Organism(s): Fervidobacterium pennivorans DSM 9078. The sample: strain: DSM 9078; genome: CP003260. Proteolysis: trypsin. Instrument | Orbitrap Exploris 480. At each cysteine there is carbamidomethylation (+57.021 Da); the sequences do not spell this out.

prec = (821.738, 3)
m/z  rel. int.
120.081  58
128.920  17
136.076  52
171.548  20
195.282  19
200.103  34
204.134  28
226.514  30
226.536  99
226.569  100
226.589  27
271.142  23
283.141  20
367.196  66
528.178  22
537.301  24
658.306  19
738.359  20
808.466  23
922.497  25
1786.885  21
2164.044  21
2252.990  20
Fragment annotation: 204.134 y2, 367.196 y3, 537.301 y5, 808.466 y8, 922.497 y9, 200.103 b3, 120.081 immonium F, 136.076 immonium Y
Best match: GAAYTTVGNVMNFSQNGTLGIYGK (good)
Mods: none | Monoisotopic mass: 2462.1900 Da | Share of listed intensity explained: 39% | Cleavages seen: 6 of 23 | Protein match: Outer membrane protein beta-barrel domain-containing protein (Ferpe_0628, H9UB64) | Protein positions: 88-111 | Precursor neutral mass: 2462.192 Da